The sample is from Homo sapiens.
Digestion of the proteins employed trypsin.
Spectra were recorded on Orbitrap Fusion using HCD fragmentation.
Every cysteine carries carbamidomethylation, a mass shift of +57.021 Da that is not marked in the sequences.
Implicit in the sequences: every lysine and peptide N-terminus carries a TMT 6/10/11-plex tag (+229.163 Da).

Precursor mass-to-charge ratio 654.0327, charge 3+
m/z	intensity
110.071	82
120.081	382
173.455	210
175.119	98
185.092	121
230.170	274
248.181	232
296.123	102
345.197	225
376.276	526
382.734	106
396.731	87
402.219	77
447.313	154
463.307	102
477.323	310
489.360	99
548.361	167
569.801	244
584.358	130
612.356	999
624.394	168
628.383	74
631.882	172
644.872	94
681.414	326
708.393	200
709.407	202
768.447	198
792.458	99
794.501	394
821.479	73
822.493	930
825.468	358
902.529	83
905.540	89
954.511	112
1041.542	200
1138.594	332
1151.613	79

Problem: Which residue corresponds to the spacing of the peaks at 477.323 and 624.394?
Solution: They sit 147.071 apart, and that matches phenylalanine (F) (residue mass 147.068).

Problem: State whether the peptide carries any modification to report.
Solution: Yes. Present: deamidation on N1.

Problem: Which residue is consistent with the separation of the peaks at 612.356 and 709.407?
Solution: Peak-to-peak difference 97.051; matches proline (P), residue mass 97.053.

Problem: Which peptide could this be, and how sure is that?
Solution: N(deam)GPLPIPSEGSGFTK (prob. 99%)

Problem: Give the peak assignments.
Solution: 376.276: y1 | 477.323: y2 | 624.394: y3 | 681.414: y4 | 768.447: y5 | 825.468: y6 | 954.511: y7 | 1041.542: y8 | 1138.594: y9 | 569.801: y9^2 | 345.197: b1 | 402.219: b2 | 612.356: b4 | 709.407: b5 | 822.493: b6 | 584.358: a4 | 794.501: a6 | 185.092: int PS | 120.081: imm F | 230.170: whole tag

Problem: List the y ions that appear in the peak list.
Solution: y1, y2, y3, y4, y5, y6, y7, y8 and y9.

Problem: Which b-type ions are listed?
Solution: b1, b2, b4, b5 and b6.